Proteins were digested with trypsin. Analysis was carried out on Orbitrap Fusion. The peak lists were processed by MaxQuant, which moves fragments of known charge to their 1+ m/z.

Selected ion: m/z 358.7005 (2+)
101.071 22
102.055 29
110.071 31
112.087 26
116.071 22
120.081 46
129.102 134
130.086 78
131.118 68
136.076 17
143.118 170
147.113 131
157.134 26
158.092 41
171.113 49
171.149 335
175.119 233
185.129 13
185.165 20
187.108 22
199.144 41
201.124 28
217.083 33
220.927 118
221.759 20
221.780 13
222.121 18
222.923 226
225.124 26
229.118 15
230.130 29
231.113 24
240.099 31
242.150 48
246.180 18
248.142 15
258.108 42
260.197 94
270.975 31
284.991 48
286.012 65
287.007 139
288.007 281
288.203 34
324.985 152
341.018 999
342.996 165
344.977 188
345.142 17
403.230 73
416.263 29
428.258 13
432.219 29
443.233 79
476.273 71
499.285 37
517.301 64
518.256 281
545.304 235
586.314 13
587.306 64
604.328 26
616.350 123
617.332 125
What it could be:
1. VVDAANK [very likely]
Modifications: none | Mass error: -0.0 ppm | Share of listed intensity explained: 19% | Bond coverage: 3 of 6 | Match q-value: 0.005
Ion assignments: 129.102 -> y1-H2O; 130.086 -> y1-NH3; 147.113 -> y1; 171.149 -> a2; 199.144 -> b2; 403.230 -> y4; 518.256 -> y5